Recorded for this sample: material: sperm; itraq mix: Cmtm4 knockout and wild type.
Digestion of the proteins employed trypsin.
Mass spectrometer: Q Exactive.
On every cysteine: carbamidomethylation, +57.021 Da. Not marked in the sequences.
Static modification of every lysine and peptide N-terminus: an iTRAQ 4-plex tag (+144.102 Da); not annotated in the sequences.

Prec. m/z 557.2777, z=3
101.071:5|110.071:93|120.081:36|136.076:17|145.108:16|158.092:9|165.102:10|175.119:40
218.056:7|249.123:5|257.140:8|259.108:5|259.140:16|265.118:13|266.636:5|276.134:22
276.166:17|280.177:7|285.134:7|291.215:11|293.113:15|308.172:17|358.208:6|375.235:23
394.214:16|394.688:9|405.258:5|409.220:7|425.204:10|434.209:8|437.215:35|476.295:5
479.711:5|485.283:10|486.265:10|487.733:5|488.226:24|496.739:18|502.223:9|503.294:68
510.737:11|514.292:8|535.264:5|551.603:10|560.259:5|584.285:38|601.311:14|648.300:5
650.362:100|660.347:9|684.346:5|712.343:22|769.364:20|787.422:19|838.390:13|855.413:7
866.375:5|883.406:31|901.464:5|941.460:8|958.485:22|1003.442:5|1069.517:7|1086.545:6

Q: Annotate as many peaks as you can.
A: 175.119 [y1 +R]; 276.166 [y2 +T]; 375.235 [y3 +V]; 503.294 [y4 +Q]; 650.362 [y5 +F]; 787.422 [y6 +H]; 394.214 [y6^2+]; 901.464 [y7 +N]; 958.485 [y8 +G]; 1086.545 [y9 +Q]; 308.172 [b1 +Y]; 437.215 [b2 +E]; 584.285 [b3 +F]; 712.343 [b4 +Q]; 769.364 [b5 +G]; 883.406 [b6 +N]; 510.737 [b7^2+ +H]; 648.300 [b9^2+ +FQ]; 158.092 [y1-NH3]; 259.140 [y2-NH3]; 358.208 [y3-NH3]; 485.283 [y4-H2O]; 486.265 [y4-NH3]; 941.460 [y8-NH3]; 1069.517 [y9-NH3]; 535.264 [y9-NH3^2+]; 866.375 [b6-NH3]; 1003.442 [b7-NH3]; 502.223 [b7-NH3^2+]; 280.177 [a1]; 409.220 [a2]; 684.346 [a4]; 855.413 [a6]; 551.603 [precursor-NH3^3+]; 257.140 [HF-CO internal]; 276.134 [FQ internal]; 285.134 [HF internal]; 101.071 [immonium Q]; 110.071 [immonium H]; 120.081 [immonium F]; 136.076 [immonium Y]; 145.108 [cleaved tag]

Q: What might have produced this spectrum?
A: YEFQGNHFQVTR [99%]